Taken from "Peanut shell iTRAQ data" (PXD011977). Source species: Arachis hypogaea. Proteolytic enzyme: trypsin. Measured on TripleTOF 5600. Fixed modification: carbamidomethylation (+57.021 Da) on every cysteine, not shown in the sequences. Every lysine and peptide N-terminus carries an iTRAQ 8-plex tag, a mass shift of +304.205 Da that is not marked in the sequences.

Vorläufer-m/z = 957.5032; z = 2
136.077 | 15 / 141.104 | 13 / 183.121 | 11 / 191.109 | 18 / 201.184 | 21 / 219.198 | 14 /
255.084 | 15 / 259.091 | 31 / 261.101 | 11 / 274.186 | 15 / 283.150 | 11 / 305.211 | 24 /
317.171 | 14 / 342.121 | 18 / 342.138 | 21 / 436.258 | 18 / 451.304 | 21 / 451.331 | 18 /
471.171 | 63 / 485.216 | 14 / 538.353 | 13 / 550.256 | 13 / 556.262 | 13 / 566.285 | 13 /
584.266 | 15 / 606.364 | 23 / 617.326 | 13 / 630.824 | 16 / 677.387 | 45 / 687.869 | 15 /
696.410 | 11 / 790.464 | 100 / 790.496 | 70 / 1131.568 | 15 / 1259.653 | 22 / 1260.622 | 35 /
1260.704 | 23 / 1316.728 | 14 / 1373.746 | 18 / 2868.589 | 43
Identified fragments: 790.464: b5 | 471.171: int(PDEE) | 677.387: b4 | 1260.622: b9 | 305.211: tag ion | 606.364: b3 | 1373.746: b10 | 436.258: b1 | 136.077: Y immonium
Putative IDs:
1. MAVAIPDEEIFYLV, 0.75
Neutral mass: 1912.992 Da